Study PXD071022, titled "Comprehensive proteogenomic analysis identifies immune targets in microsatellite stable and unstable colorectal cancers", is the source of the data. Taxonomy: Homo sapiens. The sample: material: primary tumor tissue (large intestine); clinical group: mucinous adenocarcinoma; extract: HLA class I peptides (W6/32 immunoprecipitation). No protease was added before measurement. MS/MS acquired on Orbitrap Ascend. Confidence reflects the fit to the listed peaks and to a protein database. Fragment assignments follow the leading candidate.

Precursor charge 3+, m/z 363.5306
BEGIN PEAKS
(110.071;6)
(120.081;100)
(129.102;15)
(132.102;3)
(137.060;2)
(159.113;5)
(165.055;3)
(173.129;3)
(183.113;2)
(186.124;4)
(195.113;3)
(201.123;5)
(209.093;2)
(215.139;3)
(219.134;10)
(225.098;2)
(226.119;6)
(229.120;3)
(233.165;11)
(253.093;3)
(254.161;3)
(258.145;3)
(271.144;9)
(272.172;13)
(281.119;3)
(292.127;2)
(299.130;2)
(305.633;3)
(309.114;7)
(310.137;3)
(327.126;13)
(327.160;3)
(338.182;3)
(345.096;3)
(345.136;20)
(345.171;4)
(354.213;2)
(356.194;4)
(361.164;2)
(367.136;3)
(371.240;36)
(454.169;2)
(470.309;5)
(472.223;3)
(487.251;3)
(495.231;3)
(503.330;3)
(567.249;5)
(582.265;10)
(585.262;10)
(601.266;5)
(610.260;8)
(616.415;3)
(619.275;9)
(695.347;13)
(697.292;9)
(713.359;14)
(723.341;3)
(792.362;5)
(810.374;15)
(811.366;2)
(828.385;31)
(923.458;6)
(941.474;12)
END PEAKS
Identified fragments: 186.12 [y3²⁺], 258.15 [b2], 354.21 [y3-NH3], 371.24 [y3], 470.31 [y4], 472.22 [b4-H2O], 601.27 [b5-H2O], 619.28 [b5]
ID: KEMTEVPRV
Chance of being right: 90%
Modified residues: none
Calculated mass: 1087.5696 Da
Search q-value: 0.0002
Organism: Homo sapiens
Residues the ladder does not order: K1-E2, M3-E5, P7-V9